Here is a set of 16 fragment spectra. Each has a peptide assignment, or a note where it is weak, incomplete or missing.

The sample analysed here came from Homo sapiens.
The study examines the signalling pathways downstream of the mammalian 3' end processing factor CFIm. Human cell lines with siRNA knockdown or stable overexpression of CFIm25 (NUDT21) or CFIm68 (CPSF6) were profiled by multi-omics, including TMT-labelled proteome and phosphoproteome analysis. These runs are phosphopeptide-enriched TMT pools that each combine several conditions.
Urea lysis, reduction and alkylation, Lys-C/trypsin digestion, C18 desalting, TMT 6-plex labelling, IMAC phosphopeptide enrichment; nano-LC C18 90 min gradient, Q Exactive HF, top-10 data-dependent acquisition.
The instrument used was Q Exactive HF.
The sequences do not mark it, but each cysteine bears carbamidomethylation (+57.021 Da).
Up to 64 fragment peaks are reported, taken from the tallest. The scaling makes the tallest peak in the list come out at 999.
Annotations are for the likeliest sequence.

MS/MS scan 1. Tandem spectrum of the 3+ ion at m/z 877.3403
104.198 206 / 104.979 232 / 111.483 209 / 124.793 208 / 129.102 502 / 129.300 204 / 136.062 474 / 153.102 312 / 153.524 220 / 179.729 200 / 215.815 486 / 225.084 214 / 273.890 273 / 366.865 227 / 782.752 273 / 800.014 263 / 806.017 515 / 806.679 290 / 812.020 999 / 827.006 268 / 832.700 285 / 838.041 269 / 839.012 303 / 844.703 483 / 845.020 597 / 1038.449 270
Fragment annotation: none made
Candidate peptides: unassigned

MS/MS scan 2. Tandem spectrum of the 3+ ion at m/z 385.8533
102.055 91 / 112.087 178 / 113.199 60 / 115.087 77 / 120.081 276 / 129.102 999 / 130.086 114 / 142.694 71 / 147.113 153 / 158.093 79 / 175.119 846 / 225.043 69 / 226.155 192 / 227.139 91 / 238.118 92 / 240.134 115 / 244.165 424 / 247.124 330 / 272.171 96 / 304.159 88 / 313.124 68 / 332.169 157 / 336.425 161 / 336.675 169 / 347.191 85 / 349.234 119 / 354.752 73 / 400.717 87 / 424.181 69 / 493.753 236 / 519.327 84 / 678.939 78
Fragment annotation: none made
Candidate peptides: unknown

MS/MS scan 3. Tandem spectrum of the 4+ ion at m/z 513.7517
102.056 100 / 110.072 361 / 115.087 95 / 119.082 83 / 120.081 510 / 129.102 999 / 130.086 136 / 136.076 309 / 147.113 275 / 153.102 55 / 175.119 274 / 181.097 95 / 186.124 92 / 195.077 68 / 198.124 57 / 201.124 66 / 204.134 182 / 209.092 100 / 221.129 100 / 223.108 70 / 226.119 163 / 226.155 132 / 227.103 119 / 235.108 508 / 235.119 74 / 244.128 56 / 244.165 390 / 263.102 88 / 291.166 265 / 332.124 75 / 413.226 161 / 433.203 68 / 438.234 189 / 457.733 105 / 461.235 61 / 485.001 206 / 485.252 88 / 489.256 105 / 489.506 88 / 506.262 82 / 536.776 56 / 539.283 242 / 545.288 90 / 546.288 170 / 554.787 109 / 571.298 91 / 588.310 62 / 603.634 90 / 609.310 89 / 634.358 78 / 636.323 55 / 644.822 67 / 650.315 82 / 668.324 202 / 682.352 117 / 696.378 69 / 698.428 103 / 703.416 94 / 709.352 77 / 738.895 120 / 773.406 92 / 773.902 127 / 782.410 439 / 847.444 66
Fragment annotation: 147.11 -> y1; 204.13 -> y2; 291.17 -> y3; 438.23 -> y4; 539.28 -> y5; 668.32 -> y6; 244.13 -> b2; 545.29 -> b9^2; 129.10 -> y1-H2O; 130.09 -> y1-NH3; 186.12 -> y2-H2O; 650.32 -> y6-H2O; 682.35 -> y12-H3PO4^2; 738.90 -> y13-H3PO4^2; 782.41 -> y14-H3PO4^2; 226.12 -> b2-H2O; 227.10 -> b2-NH3; 536.78 -> b9-NH3^2; 489.26 -> parent-H3PO4^4; 506.26 -> KETF internal; 102.06 -> imm(E); 120.08 -> imm(F); 489.51 -> parent-H3PO4^4 M+1
Candidate peptides:
1. KDFSLVRENS(+79.97)KETFSGK | confident, 98%
PTMs: phosphorylation on S10
Elemental formula: C86H139N24O32P
Explained intensity: 48%
Source protein: Zinc finger MYM-type protein 4 (ZMYM4, Q5VZL5)
Residues: 153-169

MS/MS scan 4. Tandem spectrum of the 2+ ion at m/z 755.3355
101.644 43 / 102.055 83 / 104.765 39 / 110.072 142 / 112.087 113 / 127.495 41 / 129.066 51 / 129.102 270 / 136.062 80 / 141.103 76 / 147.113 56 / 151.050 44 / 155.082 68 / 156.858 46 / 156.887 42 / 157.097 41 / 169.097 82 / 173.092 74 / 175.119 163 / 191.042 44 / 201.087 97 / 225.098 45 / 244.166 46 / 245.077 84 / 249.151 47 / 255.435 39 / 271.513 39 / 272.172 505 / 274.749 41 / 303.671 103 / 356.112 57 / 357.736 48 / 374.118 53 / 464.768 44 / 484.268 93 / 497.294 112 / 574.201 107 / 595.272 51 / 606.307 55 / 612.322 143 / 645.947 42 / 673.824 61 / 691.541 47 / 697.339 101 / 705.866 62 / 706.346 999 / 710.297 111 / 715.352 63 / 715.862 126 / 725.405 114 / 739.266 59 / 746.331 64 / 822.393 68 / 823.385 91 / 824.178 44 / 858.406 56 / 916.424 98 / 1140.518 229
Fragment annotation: none made
Candidate peptides: no reliable match

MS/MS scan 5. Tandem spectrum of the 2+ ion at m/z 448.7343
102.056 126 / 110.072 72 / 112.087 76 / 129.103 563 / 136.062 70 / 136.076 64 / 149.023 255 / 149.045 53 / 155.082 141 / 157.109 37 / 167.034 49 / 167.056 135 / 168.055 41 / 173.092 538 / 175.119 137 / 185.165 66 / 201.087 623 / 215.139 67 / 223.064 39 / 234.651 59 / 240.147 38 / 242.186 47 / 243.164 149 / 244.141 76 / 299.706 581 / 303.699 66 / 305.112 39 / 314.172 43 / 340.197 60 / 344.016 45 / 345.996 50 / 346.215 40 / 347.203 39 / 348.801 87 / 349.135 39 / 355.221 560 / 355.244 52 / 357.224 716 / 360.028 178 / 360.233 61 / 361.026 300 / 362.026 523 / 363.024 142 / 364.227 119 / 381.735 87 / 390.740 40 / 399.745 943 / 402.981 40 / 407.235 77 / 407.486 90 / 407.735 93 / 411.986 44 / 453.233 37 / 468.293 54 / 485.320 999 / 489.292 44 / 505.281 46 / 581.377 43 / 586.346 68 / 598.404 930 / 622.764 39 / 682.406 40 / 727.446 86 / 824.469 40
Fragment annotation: 175.12 -> y1; 201.09 -> b2; 314.17 -> b3; 157.11 -> y1-H2O; 244.14 -> y2-H3PO4; 357.22 -> y3-H3PO4; 485.32 -> y4-H3PO4; 243.16 -> y4-H3PO4^2; 598.40 -> y5-H3PO4; 299.71 -> y5-H3PO4^2; 727.45 -> y6-H3PO4; 364.23 -> y6-H3PO4^2; 173.09 -> a2; 399.75 -> parent-H3PO4^2; 242.19 -> LK internal; 102.06 -> imm(E); 112.09 -> imm(R-NH3)
Candidate peptides:
1. AELKLS(+79.97)R | confident, 99%
PTMs: phosphorylation on S6
Elemental formula: C35H66N11O14P
Explained intensity: 56%
Source protein: Ankyrin repeat and SAM domain-containing protein 1A (ANKS1A, Q92625)
Residues: 615-621

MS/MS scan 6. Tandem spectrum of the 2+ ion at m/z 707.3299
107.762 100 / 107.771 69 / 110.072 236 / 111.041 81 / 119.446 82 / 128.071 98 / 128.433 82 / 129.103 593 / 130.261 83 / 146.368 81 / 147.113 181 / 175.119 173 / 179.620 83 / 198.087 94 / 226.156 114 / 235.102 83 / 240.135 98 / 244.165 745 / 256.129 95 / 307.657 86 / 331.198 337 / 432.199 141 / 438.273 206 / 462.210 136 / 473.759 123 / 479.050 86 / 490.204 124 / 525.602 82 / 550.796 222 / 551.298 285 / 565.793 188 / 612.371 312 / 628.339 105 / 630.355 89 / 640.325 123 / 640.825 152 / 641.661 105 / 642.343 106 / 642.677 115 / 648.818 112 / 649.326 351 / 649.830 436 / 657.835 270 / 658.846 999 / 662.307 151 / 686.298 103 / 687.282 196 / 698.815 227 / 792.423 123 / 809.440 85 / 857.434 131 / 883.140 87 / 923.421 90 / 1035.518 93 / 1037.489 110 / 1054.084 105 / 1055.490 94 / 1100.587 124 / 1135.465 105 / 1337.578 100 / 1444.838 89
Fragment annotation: 147.11 -> y1; 244.17 -> y2; 331.20 -> y3; 612.37 -> y6; 129.10 -> y1-H2O; 226.16 -> y2-H2O; 809.44 -> y8-H3PO4; 473.76 -> y9-H3PO4^2; 1100.59 -> y11-H3PO4; 550.80 -> y11-H3PO4^2; 198.09 -> b2-H2O; 490.20 -> b5-NH3; 698.82 -> parent-NH3^2; 256.13 -> ASP internal; 110.07 -> imm(H); 551.30 -> y11-H3PO4^2 M+1
Candidate peptides:
1. QSPGHQS(+79.97)PLASPK | confident, 99%
PTMs: phosphorylation on S7
Elemental formula: C57H93N18O22P
Explained intensity: 37%
Source protein: Zinc finger protein 687 (ZNF687, Q8N1G0)
Residues: 265-277

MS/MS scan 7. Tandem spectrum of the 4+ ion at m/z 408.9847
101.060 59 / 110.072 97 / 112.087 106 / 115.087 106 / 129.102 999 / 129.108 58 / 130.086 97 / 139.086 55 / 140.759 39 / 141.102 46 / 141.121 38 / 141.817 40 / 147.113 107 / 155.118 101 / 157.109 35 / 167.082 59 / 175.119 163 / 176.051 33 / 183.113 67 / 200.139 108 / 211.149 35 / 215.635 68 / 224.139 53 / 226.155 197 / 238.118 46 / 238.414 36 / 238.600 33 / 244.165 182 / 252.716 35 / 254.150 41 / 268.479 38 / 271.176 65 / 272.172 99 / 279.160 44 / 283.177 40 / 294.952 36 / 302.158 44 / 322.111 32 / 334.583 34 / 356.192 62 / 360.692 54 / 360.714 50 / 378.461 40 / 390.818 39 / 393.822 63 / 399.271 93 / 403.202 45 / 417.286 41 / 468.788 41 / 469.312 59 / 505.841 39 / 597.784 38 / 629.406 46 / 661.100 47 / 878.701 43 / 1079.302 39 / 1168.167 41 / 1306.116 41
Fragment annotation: none made
Candidate peptides: not identified

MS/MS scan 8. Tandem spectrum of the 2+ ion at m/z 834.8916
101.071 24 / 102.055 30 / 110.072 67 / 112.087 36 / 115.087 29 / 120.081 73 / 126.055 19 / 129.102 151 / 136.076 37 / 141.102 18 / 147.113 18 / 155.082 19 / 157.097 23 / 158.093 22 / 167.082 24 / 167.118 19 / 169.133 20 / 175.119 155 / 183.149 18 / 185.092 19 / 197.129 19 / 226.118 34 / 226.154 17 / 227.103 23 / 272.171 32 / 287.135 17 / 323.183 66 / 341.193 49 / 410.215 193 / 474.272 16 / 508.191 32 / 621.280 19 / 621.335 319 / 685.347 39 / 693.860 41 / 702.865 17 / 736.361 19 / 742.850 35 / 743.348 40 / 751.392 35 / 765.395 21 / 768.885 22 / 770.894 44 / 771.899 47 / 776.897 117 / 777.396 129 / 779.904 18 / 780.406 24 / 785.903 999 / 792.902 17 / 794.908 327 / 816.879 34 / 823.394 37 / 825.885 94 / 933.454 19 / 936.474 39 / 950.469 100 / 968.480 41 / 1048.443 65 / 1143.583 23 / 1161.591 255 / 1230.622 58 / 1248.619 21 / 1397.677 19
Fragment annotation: 175.12 -> y1; 474.27 -> y4; 621.34 -> y5; 736.36 -> y6; 823.39 -> y7; 936.47 -> y8; 1161.59 -> y10; 742.85 -> y12^2; 185.09 -> b2; 341.19 -> b3; 508.19 -> b4; 1048.44 -> b9; 158.09 -> y1-NH3; 287.14 -> y2-NH3; 1143.58 -> y10-H2O; 1230.62 -> y11-H3PO4; 693.86 -> y12-H3PO4^2; 167.08 -> b2-H2O; 323.18 -> b3-H2O; 410.22 -> b4-H3PO4; 950.47 -> b9-H3PO4; 157.10 -> a2; 785.90 -> parent-H3PO4^2; 825.89 -> parent-H2O^2; 226.12 -> PQ internal; 101.07 -> imm(Q); 102.06 -> imm(E); 112.09 -> imm(R-NH3); 120.08 -> imm(F); 743.35 -> y12^2 M+1
Candidate peptides:
1. SPRS(+79.97)PQLSDFGLER | leaning, 65%
2. S(+79.97)PRSPQLSDFGLER | doubtful, 35%
Localization is not certain.
Source protein: Spindle and kinetochore-associated protein 3 (SKA3, Q8IX90)
Residues: 152-165

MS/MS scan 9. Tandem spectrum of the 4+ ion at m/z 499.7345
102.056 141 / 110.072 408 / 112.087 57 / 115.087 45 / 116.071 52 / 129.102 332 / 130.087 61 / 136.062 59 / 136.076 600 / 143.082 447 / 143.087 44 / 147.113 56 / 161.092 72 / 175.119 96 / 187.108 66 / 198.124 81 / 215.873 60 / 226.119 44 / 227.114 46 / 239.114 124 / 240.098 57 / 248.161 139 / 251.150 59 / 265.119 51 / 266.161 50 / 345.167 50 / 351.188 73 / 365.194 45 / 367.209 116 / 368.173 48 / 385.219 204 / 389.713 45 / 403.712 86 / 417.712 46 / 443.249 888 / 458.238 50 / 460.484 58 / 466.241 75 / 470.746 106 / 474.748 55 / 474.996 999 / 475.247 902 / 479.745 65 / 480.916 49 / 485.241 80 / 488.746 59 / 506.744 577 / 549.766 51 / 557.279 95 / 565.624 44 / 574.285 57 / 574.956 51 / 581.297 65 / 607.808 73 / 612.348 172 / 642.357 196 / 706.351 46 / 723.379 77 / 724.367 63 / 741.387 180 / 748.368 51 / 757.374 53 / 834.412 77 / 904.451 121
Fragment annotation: none made
Candidate peptides: no confident match

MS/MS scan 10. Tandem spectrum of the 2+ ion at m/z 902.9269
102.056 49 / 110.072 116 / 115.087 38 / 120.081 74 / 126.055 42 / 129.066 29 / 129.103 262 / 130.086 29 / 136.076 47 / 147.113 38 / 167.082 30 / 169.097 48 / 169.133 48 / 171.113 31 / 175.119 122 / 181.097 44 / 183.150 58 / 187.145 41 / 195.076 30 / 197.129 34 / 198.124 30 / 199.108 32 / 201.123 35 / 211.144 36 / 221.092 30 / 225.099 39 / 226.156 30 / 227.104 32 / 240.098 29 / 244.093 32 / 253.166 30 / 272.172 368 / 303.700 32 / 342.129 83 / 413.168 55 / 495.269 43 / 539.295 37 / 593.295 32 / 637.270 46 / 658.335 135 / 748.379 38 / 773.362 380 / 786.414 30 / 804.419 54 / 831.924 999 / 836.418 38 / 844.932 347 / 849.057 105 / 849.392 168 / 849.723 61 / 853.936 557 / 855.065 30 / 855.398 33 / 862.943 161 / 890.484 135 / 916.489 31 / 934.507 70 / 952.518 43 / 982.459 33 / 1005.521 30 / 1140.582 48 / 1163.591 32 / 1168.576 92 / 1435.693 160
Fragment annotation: none made
Candidate peptides: unidentified

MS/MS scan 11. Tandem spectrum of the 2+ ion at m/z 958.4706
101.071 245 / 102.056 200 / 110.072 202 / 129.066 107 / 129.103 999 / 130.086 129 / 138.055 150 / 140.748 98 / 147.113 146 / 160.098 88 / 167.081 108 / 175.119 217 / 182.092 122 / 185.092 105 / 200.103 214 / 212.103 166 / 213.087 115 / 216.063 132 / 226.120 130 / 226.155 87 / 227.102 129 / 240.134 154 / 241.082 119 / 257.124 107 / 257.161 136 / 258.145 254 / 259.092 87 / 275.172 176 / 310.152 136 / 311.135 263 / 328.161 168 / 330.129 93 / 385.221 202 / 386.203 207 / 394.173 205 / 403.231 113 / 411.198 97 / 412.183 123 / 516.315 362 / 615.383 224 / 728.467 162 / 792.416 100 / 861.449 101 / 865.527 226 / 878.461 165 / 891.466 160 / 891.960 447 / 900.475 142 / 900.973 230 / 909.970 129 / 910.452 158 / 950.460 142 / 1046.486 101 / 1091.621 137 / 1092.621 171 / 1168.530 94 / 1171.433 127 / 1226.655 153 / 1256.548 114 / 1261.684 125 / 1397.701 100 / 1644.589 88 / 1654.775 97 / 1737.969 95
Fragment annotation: 147.11 -> y1; 275.17 -> y2; 403.23 -> y3; 516.32 -> y4; 615.38 -> y5; 728.47 -> y6; 865.53 -> y7; 1091.62 -> y9; 200.10 -> b2; 328.16 -> b3; 129.10 -> y1-H2O; 130.09 -> y1-NH3; 257.16 -> y2-H2O; 258.15 -> y2-NH3; 385.22 -> y3-H2O; 386.20 -> y3-NH3; 1261.68 -> y11-H3PO4; 182.09 -> b2-H2O; 310.15 -> b3-H2O; 311.14 -> b3-NH3; 411.20 -> b4-H2O; 412.18 -> b4-NH3; 1171.43 -> b10-NH3; 101.07 -> a1; 102.06 -> imm(E); 110.07 -> imm(H); 1092.62 -> y9 M+1
Candidate peptides:
1. QAQTQTS(+79.97)PEHLVLQQK | leaning, 80%
2. QAQTQT(+79.97)SPEHLVLQQK | doubtful, 20%
Localization is not certain.
Source protein: Cip1-interacting zinc finger protein (CIZ1, Q9ULV3)
Residues: 344-359

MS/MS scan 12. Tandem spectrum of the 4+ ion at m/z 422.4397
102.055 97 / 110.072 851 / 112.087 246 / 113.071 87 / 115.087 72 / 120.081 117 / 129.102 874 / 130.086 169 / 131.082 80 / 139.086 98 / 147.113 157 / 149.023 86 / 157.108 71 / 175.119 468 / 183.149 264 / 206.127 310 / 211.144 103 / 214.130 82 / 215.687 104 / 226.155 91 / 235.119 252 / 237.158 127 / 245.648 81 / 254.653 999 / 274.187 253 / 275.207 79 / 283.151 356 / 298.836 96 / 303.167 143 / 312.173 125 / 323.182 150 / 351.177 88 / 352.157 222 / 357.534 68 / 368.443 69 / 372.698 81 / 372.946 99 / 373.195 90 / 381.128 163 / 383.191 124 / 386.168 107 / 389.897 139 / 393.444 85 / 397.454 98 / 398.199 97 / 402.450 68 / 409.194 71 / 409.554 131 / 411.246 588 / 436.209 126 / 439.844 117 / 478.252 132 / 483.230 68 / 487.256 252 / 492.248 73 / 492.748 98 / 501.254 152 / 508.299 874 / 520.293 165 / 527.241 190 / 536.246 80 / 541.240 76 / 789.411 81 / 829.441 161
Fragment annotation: 175.12 -> y1; 274.19 -> y2; 411.25 -> y3; 206.13 -> y3^2; 508.30 -> y4; 254.65 -> y4^2; 323.18 -> y5^2; 789.41 -> y7; 436.21 -> y11^3; 214.13 -> b2; 381.13 -> b3; 157.11 -> y1-H2O; 283.15 -> b3-H3PO4; 352.16 -> b6-H3PO4^2; 541.24 -> b10-H3PO4^2; 235.12 -> HP internal; 110.07 -> imm(H); 112.09 -> imm(R-NH3)
Candidate peptides:
1. GRS(+79.97)PRS(+79.97)PSGHPHVR | fairly confident, 90%
2. GRS(+79.97)PRSPS(+79.97)GHPHVR | doubtful, 10%
Localization is not certain.
PTMs: phosphorylation on S3 and phosphorylation on S6
Elemental formula: C63H105N27O24P2
Explained intensity: 51%
Source protein: Palladin (PALLD, Q8WX93)
Residues: 1099-1112

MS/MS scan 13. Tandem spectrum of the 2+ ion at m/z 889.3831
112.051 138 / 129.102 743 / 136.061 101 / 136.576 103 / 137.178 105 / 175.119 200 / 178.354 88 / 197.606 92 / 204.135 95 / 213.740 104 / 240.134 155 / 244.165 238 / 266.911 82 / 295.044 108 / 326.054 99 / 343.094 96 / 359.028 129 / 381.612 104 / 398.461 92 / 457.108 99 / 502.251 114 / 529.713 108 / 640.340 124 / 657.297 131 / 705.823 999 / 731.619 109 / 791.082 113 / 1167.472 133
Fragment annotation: none made
Candidate peptides: unassigned

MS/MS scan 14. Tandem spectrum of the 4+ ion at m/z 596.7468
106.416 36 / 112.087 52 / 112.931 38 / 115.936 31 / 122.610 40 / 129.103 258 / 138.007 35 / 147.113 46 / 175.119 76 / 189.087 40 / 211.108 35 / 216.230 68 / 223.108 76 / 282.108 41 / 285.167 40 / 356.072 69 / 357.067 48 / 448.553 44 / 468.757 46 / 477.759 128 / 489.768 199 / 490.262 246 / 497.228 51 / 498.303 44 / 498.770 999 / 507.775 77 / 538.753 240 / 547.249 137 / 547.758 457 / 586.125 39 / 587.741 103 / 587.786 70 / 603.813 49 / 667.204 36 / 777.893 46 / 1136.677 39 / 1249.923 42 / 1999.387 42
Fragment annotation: none made
Candidate peptides: no confident match

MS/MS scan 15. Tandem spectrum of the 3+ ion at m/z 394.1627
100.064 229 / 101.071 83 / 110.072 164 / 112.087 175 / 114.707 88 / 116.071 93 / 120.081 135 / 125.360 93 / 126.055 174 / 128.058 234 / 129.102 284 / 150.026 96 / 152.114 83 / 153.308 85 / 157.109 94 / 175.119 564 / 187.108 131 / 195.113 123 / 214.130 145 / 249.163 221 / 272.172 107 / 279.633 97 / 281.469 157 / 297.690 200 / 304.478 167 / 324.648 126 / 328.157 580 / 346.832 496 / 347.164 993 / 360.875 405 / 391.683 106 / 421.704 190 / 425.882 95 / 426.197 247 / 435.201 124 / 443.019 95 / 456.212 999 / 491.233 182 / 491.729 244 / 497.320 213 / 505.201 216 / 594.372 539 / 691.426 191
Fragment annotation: none made
Candidate peptides: no peptide assigned

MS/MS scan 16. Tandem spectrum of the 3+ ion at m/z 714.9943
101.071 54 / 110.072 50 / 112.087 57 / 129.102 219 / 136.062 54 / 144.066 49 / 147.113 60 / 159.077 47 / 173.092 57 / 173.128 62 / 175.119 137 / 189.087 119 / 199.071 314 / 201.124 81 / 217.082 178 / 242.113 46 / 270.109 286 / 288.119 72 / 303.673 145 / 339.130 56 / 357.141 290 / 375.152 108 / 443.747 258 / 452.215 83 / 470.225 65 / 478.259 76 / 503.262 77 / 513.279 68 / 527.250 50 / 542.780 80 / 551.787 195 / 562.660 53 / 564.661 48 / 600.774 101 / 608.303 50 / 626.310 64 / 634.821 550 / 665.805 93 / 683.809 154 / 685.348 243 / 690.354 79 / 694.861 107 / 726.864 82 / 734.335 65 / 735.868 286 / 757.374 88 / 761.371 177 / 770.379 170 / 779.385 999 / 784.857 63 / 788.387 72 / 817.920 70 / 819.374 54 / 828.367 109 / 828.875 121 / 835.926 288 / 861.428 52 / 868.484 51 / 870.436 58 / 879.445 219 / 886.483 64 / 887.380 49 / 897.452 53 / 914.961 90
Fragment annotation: 175.12 -> y1; 886.48 -> y8; 443.75 -> y8^2; 527.25 -> y9^2; 683.81 -> y12^2; 734.34 -> y13^2; 784.86 -> y14^2; 828.37 -> y15^2; 217.08 -> b2; 288.12 -> b3; 375.15 -> b4; 868.48 -> y8-H2O; 478.26 -> y9-H3PO4^2; 542.78 -> y10-H3PO4^2; 634.82 -> y12-H3PO4^2; 685.35 -> y13-H3PO4^2; 735.87 -> y14-H3PO4^2; 779.39 -> y15-H3PO4^2; 819.37 -> y15-H2O^2; 835.93 -> y16-H3PO4^2; 879.45 -> y17-H3PO4^2; 914.96 -> y18-H3PO4^2; 199.07 -> b2-H2O; 270.11 -> b3-H2O; 357.14 -> b4-H2O; 470.23 -> b5-H2O; 189.09 -> a2; 159.08 -> AS internal; 173.09 -> TA internal; 173.13 -> SL-CO internal; 201.12 -> SL internal; 101.07 -> imm(Q); 112.09 -> imm(R-NH3); 828.88 -> y15^2 M+1
Candidate peptides:
1. DTASLSTTPSES(+79.97)PRAQATSR | confident, 98%
PTMs: phosphorylation on S12
Elemental formula: C82H140N27O38P
Explained intensity: 69%
Source protein: Gephyrin (GPHN, Q9NQX3)
Residues: 259-278